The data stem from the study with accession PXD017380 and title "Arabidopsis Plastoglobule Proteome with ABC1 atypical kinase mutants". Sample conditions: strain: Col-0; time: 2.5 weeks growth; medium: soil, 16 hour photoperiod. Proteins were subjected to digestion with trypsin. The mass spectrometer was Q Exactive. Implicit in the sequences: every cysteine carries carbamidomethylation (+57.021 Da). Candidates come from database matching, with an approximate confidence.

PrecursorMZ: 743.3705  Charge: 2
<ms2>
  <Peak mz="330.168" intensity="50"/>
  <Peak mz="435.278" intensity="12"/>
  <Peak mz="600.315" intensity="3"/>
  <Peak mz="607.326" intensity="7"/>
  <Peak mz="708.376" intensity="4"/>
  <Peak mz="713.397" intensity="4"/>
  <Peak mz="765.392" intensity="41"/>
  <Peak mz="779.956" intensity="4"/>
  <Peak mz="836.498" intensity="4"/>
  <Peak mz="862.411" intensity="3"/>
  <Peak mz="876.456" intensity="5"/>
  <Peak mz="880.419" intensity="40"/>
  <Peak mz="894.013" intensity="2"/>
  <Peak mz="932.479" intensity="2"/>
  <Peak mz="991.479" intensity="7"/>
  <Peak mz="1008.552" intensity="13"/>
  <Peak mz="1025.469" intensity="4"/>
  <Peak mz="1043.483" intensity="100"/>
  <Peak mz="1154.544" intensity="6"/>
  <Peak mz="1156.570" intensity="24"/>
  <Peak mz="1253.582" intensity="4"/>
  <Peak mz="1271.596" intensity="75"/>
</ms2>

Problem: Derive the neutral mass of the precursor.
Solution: With 1.00728 as the proton mass, (m/z − 1.00728) × 2 = 1484.726 Da.

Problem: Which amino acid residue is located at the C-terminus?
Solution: R, that is, arginine.

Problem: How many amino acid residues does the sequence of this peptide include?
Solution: Length: 13 residues.

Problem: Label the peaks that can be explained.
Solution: 435.278 is y(3), 607.326 is y(5), 708.376 is y(6), 765.392 is y(7), 880.419 is y(8), 1043.483 is y(9), 1156.570 is y(10), 1271.596 is y(11), 330.168 is b(3), 862.411 is y(8)-H2O, 1025.469 is y(9)-H2O, 1253.582 is y(11)-H2O

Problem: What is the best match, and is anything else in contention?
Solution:
* TLDIYDGTGDFLR, 99%

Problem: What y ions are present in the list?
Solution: y3, y5, y6, y7, y8, y9, y10 and y11.

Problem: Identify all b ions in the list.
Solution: b3.

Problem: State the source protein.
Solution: Presequence protease 1, chloroplastic/mitochondrial (PREP1, Q9LJL3), residues 965 to 977; it is shared, with other genes numbering 8.